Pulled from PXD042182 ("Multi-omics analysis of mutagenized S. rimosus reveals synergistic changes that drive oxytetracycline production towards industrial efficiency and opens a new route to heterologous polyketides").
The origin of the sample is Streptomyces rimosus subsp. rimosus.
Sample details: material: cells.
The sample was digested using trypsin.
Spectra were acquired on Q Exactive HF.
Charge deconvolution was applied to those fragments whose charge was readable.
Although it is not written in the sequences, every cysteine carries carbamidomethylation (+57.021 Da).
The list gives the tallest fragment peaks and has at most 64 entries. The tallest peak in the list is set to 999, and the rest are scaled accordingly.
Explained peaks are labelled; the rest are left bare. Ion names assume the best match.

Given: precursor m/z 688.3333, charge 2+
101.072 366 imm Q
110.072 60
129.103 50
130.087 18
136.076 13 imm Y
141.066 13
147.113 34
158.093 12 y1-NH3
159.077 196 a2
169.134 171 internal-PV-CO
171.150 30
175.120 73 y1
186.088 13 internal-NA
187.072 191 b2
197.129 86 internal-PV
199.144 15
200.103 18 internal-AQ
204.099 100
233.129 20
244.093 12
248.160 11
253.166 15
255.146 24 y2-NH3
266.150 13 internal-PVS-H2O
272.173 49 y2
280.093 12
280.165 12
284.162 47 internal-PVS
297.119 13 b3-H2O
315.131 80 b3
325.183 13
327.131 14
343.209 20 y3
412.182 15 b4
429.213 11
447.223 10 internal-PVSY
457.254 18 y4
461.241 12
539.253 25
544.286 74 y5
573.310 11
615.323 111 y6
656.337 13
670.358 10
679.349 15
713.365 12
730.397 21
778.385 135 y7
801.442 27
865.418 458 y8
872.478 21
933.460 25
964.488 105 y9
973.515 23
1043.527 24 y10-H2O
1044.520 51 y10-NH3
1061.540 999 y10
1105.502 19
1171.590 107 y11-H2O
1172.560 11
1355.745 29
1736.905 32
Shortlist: {"DAQPVSYASNAPR": "confident"}
Mods: none
Explained intensity: 82%
From protein: Tricorn protease homolog (SRIMR7_24265, A0ABY3Z4S8)
Location: 975-987
Organism: Streptomyces rimosus
Measured neutral mass: 1374.652 Da
Residues the ladder does not order: D1-A2